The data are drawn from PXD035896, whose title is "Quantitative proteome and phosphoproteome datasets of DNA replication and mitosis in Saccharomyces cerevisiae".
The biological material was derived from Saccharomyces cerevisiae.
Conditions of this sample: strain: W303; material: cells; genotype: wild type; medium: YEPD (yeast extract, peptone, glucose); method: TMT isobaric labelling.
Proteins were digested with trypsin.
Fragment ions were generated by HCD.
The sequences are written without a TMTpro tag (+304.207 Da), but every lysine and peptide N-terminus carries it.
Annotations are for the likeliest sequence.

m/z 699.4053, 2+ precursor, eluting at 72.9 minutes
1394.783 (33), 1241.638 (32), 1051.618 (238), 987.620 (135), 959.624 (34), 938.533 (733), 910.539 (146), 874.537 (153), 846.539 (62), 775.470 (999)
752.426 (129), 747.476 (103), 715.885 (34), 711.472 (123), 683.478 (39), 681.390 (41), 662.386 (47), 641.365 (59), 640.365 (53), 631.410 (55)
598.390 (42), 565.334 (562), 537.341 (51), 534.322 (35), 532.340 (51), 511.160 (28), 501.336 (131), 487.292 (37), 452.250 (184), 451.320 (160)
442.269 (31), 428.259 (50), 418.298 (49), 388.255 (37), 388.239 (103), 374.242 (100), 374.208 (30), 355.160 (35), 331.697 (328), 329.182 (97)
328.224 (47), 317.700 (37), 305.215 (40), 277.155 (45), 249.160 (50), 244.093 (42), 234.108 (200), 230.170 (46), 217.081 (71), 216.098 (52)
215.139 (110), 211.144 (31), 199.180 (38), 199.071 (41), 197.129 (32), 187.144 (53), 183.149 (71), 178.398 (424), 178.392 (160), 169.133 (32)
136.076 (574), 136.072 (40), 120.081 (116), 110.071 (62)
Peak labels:
Imm-Y 136.076
internal-LP-CO 183.149
internal-LT-CO 187.144
internal-LT-H2O 197.129
internal-LP 211.144
internal-LT 215.139
y2-H2O 216.098
y2-NH3 217.081
y2 234.108
internal-LY-CO 249.160
internal-LY 277.155
tag ion 305.215
internal-LLT 328.224
y3-H2O 329.182
internal-PLY 374.208
y4-H2O 442.269
b1 452.250
internal-LPLY 487.292
b2-CH4SO 501.336
a2 537.341
b2 565.334
b3-CH4SO 598.390
b3 662.386
b4-CH4SO 711.472
a4 747.476
b4 775.470
b5-CH4SO 874.537
a5 910.539
b5 938.533
b6-CH4SO 987.620
b6 1051.618
Leading candidate: M[Oxidation]LPLYLLTN (confidence 0.99)
Mods: oxidation on M1; Calculated monoisotopic mass: 1396.7961 Da; Mass error: -0.0 ppm; Backbone bonds with an ion: 7 of 8